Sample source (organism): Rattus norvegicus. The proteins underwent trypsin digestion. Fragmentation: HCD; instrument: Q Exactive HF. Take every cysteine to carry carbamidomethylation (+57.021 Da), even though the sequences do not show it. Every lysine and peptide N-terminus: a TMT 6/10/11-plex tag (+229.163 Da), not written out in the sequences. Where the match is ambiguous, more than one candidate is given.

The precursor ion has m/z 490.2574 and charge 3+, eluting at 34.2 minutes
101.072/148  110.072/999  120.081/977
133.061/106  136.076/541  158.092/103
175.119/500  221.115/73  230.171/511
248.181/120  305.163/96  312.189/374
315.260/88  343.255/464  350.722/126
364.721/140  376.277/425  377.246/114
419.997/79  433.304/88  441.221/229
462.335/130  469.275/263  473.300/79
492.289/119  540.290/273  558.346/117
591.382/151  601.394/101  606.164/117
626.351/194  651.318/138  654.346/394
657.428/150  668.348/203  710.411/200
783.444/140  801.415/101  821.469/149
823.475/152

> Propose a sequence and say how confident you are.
{"FNYFQVHER": "99%"}

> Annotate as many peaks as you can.
101.07 (Q immonium) | 110.07 (H immonium) | 120.08 (F immonium) | 136.08 (Y immonium) | 158.09 (y1-NH3) | 175.12 (y1) | 221.12 (y3 2+) | 230.17 (cleaved tag) | 441.22 (y3) | 540.29 (y4) | 626.35 (a3) | 651.32 (y5-NH3) | 654.35 (b3) | 668.35 (y5) | 801.42 (b4)

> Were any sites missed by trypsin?
There are none.